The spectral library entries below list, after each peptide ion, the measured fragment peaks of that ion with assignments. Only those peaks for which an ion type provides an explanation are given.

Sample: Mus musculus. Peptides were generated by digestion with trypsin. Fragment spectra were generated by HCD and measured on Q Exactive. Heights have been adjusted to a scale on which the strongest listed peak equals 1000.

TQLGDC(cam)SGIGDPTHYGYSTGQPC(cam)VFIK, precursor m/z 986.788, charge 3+
1) 212.103/66 "b2-H2O"
2) 230.114/1000 "b2"
3) 258.091/60 "internal PC(cam)"
4) 260.197/61 "y2"
5) 286.140/24 "internal LGD"
6) 336.166/24 "internal PTH"
7) 343.198/151 "b3"
8) 357.159/69 "internal PC(cam)V"
9) 407.266/146 "y3"
10) 418.174/27 "internal C(cam)SGI"
11) 499.228/27 "internal PTHY"
12) 504.228/61 "internal PC(cam)VF"
13) 506.333/41 "y4"
14) 515.248/38 "b5"
15) 617.316/30 "internal PC(cam)VFI"
16) 763.418/288 "y6"
17) 828.895/38 "y14(2+)"
18) 829.395/49 "y14(2+) iso1"
19) 927.946/196 "y16(2+)"
20) 928.447/256 "y16(2+) iso1"
21) 948.498/76 "y8"
22) 1013.971/150 "y18(2+)"
23) 1049.544/54 "y9"
24) 1070.511/33 "y19(2+)"
25) 1098.464/23 "b21(2+)"
26) 1099.020/89 "y20(2+)"
27) 1104.465/28 "b11"
28) 1136.582/97 "y10"
29) 1142.539/71 "y21(2+)"
30) 1143.036/119 "y21(2+) iso1"
31) 1222.559/79 "y22(2+)"
32) 1280.073/42 "y23(2+)"
33) 1299.631/41 "y11"
34) 1308.586/243 "y24(2+)"
35) 1356.655/184 "y12"
36) 1365.120/212 "y25(2+)"
37) 1365.623/397 "y25(2+) iso1"
38) 1519.724/114 "y13"
39) 1656.782/28 "y14"
40) 1657.784/34 "y14 iso1"
Confidence: 99%

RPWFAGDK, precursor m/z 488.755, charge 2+
1) 70.065/434 "P immonium"
2) 84.081/1000 "K-NH3 immonium"
3) 88.040/92 "D immonium"
4) 101.107/77 "K immonium"
5) 112.087/129 "R-NH3 immonium"
6) 120.081/126 "F immonium"
7) 129.102/981 "y1-H2O"
8) 130.086/826 "y1-NH3"
9) 147.113/931 "y1"
10) 159.091/43 "W immonium"
11) 237.134/51 "b2-NH3"
12) 244.130/72 "y2-H2O"
13) 245.111/39 "y2-NH3"
14) 254.160/121 "b2"
15) 262.140/196 "y2"
16) 284.139/45 "internal PW"
17) 319.161/219 "y3"
18) 390.198/127 "y4"
19) 410.703/40 "y7(2+)"
20) 440.241/97 "b3"
21) 479.747/98 "precursor-H2O(2+)"
22) 480.243/151 "precursor-NH3(2+)"
23) 537.266/82 "y5"
24) 559.317/94 "a4"
25) 587.307/173 "b4"
26) 630.352/129 "a5"
27) 658.348/147 "b5"
28) 715.368/243 "b6"
29) 820.399/82 "y7"
30) 830.396/517 "b7"
Confidence: 99%